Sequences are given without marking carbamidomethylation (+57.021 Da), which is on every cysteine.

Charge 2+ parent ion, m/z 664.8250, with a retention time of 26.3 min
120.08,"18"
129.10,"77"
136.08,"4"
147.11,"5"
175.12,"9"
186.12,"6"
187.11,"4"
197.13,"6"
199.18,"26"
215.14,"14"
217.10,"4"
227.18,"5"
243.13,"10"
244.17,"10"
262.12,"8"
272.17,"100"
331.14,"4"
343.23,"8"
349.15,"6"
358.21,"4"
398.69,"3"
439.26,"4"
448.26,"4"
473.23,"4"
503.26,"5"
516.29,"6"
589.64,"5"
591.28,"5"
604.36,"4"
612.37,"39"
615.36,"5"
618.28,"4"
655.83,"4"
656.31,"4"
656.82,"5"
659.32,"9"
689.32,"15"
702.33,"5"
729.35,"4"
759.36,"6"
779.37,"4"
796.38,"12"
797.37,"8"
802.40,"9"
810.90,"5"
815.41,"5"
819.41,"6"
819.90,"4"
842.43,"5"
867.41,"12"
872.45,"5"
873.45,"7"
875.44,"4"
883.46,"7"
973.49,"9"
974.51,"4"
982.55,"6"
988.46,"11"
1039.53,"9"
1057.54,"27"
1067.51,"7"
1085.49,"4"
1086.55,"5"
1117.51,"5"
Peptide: FNSLAHWDNPK
Estimated probability: 99%
Alternative assignments: none
Error: +3.4 ppm | Matched intensity: 31% | Cleavages seen: 10 of 10 | Order not shown by the fragments: none
Marked peaks: 147.11 [y1+ +K], 244.17 [y2+ +P], 358.21 [y3+ +N], 473.23 [y4+ +D], 659.32 [y5+ +W], 796.38 [y6+ +H], 398.69 [y6++], 867.41 [y7+ +A], 1067.51 [y9+ +SL], 591.28 [y10++ +N], 262.12 [b2+ +FN], 349.15 [b3+ +S], 1085.49 [b9+], 129.10 [y1-H2O+], 331.14 [b3-H2O+], 655.83 [p-H2O++], 656.31 [p-NH3++], 120.08 [immonium F], 656.82 [p-NH3++ 13C]

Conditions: Digestion protease: trypsin. Mass spectrometer LTQ Orbitrap Elite, fragmentation HCD.